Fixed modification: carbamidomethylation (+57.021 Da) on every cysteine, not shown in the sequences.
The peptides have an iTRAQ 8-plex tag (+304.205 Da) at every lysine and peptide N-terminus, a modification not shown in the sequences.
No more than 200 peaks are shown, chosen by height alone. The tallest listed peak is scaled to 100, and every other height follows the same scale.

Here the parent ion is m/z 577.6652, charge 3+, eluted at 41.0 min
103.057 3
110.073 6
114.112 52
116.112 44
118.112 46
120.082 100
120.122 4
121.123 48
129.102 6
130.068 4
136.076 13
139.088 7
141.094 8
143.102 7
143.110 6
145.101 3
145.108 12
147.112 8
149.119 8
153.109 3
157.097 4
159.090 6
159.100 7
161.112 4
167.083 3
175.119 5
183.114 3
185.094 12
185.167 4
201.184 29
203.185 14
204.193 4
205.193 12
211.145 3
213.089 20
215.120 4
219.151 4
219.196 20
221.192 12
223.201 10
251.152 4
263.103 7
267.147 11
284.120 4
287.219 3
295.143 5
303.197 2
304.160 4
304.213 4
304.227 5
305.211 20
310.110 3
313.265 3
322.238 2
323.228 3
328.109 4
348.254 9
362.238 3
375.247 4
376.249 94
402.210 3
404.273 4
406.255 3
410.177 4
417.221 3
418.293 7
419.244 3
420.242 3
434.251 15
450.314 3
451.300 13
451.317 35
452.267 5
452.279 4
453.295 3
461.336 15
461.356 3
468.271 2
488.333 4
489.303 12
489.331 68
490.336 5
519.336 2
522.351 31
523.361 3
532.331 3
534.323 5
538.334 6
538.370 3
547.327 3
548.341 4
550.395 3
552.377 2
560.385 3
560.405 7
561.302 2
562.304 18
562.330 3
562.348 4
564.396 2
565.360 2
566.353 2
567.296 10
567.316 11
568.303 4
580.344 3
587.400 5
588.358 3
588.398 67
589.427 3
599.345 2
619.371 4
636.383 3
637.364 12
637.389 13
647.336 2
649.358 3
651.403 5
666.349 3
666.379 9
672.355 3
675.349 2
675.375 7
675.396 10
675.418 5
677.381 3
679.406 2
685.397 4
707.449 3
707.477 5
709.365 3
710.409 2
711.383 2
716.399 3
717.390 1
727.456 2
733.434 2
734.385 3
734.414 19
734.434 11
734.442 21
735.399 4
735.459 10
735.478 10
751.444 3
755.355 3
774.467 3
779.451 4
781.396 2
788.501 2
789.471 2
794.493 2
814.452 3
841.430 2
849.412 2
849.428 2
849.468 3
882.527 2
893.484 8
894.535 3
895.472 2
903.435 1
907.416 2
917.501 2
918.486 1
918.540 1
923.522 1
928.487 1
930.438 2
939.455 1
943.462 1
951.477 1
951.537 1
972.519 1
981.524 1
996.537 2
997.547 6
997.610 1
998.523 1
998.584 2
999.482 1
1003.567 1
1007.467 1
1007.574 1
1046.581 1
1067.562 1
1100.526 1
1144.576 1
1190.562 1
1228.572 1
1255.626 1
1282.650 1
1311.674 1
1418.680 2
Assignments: b1 = 376.249; b2 = 489.331; b3 = 588.398; reporter = 114.112; reporter = 118.112; reporter = 116.112; y1 = 451.317; y2 = 522.351; intact tag = 305.211; a2 = 461.336; y3 = 637.389; y4 = 734.434; b4 = 735.478; a1 = 348.254; a3 = 560.405; b6 = 997.547; b2 isotope = 490.336; a4 = 707.477; reporter = 120.122; y3-H2O = 619.371; y5 = 849.468; b5 = 882.527; y6 = 996.537
Best candidate: AIVFFDPDAK - almost certain, 99%
Modifications: only the fixed ones
Chemical formula: C68[13C]14H127N17[15N]2O21
Mass error: -7.3 ppm
Intensity explained: 37%
Backbone bonds with an ion: 9 of 9
From protein: Hepatocyte nuclear factor 4 gamma (HNF4G, A0ABI7W8Z2)
Location: 296-305
Stretches of unproven order: none

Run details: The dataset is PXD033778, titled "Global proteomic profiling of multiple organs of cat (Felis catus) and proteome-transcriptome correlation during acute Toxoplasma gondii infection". Source species: Felis catus. Experimental condition: time: 7 days post-infection. Cleaved with trypsin. The data come from TripleTOF 5600.